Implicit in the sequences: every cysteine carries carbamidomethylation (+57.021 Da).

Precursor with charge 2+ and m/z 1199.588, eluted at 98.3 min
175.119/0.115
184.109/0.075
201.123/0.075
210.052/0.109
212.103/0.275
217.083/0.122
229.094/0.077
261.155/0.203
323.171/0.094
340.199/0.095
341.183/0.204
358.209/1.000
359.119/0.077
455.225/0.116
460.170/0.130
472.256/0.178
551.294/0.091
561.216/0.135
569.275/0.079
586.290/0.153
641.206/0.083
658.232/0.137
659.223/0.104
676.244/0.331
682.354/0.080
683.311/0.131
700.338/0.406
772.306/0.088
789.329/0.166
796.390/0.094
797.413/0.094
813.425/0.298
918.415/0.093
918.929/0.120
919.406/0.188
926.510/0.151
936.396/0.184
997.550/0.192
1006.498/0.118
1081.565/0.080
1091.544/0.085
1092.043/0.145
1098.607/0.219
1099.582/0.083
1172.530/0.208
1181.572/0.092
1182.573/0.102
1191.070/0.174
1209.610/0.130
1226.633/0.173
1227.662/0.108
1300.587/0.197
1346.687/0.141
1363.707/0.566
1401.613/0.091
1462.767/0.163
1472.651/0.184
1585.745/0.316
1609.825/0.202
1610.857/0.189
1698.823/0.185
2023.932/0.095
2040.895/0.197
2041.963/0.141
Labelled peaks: 184.109 (int NP-CO) | 212.103 (int NP) | 217.083 (b2) | 229.094 (int NN) | 261.155 (y2) | 340.199 (y3-H2O) | 341.183 (y3-NH3) | 358.209 (y3) | 359.119 (int NED) | 455.225 (y4-NH3) | 460.170 (int DTNE) | 472.256 (y4) | 561.216 (b5) | 569.275 (y5-NH3) | 586.290 (y5) | 658.232 (b6-H2O) | 659.223 (b6-NH3) | 676.244 (b6) | 682.354 (y12²⁺) | 683.311 (y6-NH3) | 700.338 (y6) | 772.306 (b7-NH3) | 789.329 (b7) | 796.390 (y7-NH3) | 813.425 (y7) | 926.510 (y8) | 936.396 (b8) | 997.550 (y9) | 1081.565 (y10-NH3) | 1091.544 (y19²⁺) | 1092.043 (y19²⁺+i) | 1098.607 (y10) | 1172.530 (b10) | 1191.070 (precursor-NH3²⁺) | 1209.610 (y11-NH3) | 1226.633 (y11) | 1300.587 (b11) | 1346.687 (y12-NH3) | 1363.707 (y12) | 1401.613 (b12) | 1462.767 (y13) | 1472.651 (b13) | 1585.745 (b14) | 1609.825 (y14) | 1698.823 (b15) | 2023.932 (b18-NH3)
What it could be:
  TDTNEDIFVHQTAIINNNPNK | very high
PTMs: none
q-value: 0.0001
Protein: CSD domain-containing protein (cey-1, O62213)
Residues: 40-60
Species: Caenorhabditis elegans
Order not shown by the fragments: T1-D2, T3-E5, N20-K21

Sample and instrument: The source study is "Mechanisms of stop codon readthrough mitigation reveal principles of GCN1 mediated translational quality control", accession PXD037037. Species in the dataset: Caenorhabditis elegans and Homo sapiens. Enzymatic digestion was performed using trypsin. Fragmentation: HCD; instrument: Q Exactive HF.